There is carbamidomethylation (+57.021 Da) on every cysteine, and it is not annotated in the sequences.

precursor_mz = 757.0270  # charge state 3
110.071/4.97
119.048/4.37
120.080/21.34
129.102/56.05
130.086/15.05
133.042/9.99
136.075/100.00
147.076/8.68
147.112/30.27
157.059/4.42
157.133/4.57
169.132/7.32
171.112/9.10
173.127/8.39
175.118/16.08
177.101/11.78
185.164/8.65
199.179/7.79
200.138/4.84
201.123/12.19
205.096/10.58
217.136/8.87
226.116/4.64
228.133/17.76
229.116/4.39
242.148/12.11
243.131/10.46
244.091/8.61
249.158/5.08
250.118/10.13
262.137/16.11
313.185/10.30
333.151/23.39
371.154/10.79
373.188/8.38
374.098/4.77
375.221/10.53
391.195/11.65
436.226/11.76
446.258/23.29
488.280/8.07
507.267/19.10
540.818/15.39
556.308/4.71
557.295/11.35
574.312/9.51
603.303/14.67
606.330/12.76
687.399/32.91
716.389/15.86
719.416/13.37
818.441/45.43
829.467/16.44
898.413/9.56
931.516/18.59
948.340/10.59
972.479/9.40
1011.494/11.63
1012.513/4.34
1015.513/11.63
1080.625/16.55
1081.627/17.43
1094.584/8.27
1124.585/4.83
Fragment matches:
y1+ +K	147.112
y2+ +D	262.137
y3+ +L	375.221
y4+ +A	446.258
y5+ +Q	574.312
y6+ +L	687.399
y7+ +M	818.441
y8+ +L	931.516
y9+ +Y	1094.584
b9+	948.340
y1-H2O+	129.102
y1-NH3+	130.086
y5-H2O+	556.308
y5-NH3+	557.295
b2-H2O+	157.059
a2+	147.076
int. LQA	313.185
int. MLQ	373.188
int. INY	391.195
Imm-Y	136.075
Interpretation: SSENDQESAINYLMLQALDK
Chance of being right: 0.99
Alternatives: -
Elemental formula: C95H153N25O37S
Bond coverage: 10 of 19
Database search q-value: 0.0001
Residues the ladder does not order: S1-A9, I10-N11

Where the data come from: The sample is from Trichoplax sp. H2. The sample: material: whole animals. Digestion: trypsin. Acquired on Q Exactive with HCD.